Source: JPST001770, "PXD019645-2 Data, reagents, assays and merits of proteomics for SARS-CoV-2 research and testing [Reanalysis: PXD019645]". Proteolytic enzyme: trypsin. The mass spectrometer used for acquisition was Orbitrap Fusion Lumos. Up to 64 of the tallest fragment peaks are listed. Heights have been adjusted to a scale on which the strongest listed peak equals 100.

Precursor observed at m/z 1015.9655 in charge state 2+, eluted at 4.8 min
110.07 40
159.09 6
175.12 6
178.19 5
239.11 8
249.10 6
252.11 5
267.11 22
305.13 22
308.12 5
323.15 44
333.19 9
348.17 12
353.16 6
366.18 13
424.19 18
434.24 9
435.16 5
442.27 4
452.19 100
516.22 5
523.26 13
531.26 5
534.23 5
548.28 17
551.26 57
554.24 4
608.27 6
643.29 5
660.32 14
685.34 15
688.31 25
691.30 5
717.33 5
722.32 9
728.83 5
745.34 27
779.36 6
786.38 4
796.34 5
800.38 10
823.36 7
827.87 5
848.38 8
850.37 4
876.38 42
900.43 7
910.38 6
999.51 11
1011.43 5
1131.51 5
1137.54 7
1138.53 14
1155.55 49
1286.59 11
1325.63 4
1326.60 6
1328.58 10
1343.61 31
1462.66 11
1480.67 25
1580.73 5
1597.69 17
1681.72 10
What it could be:
1. GQHEVHGMPSANTHNTWK (near certain)
Modified residues: none
Calculated monoisotopic mass: 2029.9177 Da
Intensity explained: 86%
Precursor neutral mass: 2029.916 Da
Explained peaks: y2 (333.19), y3 (434.24), y4 (548.28), y5 (685.34), y6 (786.38), y7 (900.43), y10 (1155.55), y11 (1286.59), y12 (1343.61), y13 (1480.67), b3 (323.15), b4 (452.19), b5 (551.26), b6 (688.31), b7 (745.34), b8 (876.38), b11 (1131.51), b15 (1597.69), y4-17 (531.26), y10-18 (1137.54), y10-17 (1138.53), y12-17 (1326.60), y13-18 (1462.66), b3-18 (305.13), b4-17 (435.16), b5-17 (534.23), b13-18 (1328.58), b16-17 (1681.72), a4 (424.19), a5 (523.26), a6 (660.32), a8 (848.38), internal-TH (239.11), internal-HE-18 (249.10), internal-HN (252.11), internal-HE (267.11), internal-HEV-18 (348.17), internal-NTH (353.16), internal-HEV (366.18), internal-PSANTH (608.27), imm. H (110.07), imm. W (159.09)